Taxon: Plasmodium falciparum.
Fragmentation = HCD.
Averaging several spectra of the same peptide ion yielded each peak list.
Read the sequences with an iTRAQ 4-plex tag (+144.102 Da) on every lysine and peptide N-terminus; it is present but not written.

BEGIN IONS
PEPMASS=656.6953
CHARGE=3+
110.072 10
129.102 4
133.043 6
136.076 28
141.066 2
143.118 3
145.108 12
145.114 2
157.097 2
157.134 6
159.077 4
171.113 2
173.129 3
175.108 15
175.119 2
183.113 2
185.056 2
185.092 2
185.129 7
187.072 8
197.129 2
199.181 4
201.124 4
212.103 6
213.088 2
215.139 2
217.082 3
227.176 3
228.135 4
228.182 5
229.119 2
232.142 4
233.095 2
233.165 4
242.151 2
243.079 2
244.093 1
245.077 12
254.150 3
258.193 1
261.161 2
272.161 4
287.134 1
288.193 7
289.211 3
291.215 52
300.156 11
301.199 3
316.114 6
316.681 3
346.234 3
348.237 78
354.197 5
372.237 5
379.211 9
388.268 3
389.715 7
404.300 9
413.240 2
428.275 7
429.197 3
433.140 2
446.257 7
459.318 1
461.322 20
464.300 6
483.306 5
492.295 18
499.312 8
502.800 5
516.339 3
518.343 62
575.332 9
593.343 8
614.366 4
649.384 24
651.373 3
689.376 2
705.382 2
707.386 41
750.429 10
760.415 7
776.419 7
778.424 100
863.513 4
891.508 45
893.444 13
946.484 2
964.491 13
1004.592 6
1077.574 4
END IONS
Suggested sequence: SFLTGGAILADEMGLGK
Conf.: very high
Elemental formula: C82[13C]6H146N20[15N]2O26S
Theoretical neutral mass: 1967.0641 Da
Backbone bonds with an ion: 14 of 16
Peak labels: 778.424 b7, 348.237 y2, 518.343 y4, 291.215 y1, 891.508 b8, 707.386 b6, 649.384 y5, 461.322 y3, 492.295 b3, 964.491 y8, 245.077 internal DE, 145.108 intact tag, 300.156 internal LAD, 750.429 a7, 379.211 b2, 575.332 b4-H2O, 593.343 b4, 187.072 internal AD, 760.415 b7-H2O, 389.715 y6++, 185.129 internal AI, 1004.592 b9, 464.300 a3, 157.134 internal AI-CO, 316.114 internal ADE, 1077.574 y9, 233.165 internal FL-CO, 199.181 internal IL-CO, 228.135 internal GLG, 159.077 internal TG, 863.513 a8, 272.161 internal LTG, 232.142 b1, 143.118 internal GL-CO, 227.176 internal IL, 316.681 y5-NH3++, 217.082 internal DE-CO, 429.197 internal LADE, 254.150 internal LTG-H2O, 141.066 internal TG-H2O, 261.161 internal FL, 433.140 internal DEMG, 197.129 internal LT-H2O, 215.139 internal LT, 946.484 y8-H2O, 171.113 internal GL, 689.376 b6-H2O, 242.151 internal GAI, 413.240 internal ILAD, 287.134 internal TGGA